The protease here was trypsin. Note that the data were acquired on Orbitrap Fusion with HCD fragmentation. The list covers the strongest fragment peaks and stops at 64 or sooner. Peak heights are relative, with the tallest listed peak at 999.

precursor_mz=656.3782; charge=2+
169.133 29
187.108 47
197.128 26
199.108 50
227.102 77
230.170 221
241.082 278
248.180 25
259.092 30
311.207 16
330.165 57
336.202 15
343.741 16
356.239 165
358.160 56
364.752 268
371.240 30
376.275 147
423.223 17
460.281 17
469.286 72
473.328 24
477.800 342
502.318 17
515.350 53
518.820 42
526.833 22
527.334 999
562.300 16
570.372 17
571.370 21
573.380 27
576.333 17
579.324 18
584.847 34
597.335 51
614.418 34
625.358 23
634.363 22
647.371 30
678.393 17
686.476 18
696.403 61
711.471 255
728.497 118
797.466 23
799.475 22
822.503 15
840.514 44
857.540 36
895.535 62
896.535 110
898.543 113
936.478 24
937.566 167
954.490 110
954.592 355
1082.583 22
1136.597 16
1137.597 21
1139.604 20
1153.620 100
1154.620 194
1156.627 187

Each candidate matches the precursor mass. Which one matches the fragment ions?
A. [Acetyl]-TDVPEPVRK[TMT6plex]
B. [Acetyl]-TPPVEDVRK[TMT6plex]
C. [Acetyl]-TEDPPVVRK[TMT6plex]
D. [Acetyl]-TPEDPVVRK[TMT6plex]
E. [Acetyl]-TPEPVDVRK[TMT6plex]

A
Number of matched b and y ions: 11 for A, 3 for B, 3 for C, 3 for D and 3 for E.

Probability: 0.99
Explained peaks:
169.133  internal VP-CO
197.128  internal VP
199.108  internal PE-CO
227.102  internal PE
230.170  intact tag
241.082  b2-H2O+
259.092  b2+
330.165  a3+
356.239  y4-NH3++
358.160  b3+
364.752  y4++
376.275  y1+
423.223  internal VPEP
469.286  y6-NH3++
477.800  y6++
515.350  y2-NH3+
518.820  y7-NH3++
527.334  y7++
576.333  y8-NH3++
579.324  internal PEPVR
584.847  y8++
614.418  y3-NH3+
647.371  p-H2O++
711.471  y4-NH3+
728.497  y4+
840.514  y5-NH3+
857.540  y5+
936.478  b8+
937.566  y6-NH3+
954.592  y6+